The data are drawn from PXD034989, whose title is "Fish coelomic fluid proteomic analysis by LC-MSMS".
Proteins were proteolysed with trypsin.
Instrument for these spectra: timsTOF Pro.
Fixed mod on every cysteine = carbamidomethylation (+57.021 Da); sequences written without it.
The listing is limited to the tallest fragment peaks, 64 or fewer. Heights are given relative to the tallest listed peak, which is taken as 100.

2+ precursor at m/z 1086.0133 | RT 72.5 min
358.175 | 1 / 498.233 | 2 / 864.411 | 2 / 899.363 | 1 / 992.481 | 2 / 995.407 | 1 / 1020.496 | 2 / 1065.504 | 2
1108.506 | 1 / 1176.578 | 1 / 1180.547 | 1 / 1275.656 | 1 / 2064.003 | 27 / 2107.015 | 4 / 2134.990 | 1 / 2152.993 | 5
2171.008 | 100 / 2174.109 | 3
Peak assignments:
| m/z | ion |
|---|---|
| 864.411 | y_7 |
| 992.481 | y_8 |
| 1176.578 | y_10 |
| 1275.656 | y_11 |
| 358.175 | b_3 |
| 995.407 | b_8 |
| 1108.506 | b_9 |
| 2171.008 | prec |
Peptide call: M[+15.9949]PLSCYQVLAQDCTVELK [90%]
Modifications: oxidation on M1 | Elemental formula: C92H151N23O31S3 | Mass error: +0.6 ppm | Share of listed intensity explained: 70% | Precursor neutral mass: 2170.012 Da | Residues whose order the peaks leave open: M1-L3, S4-Q7, D12-K18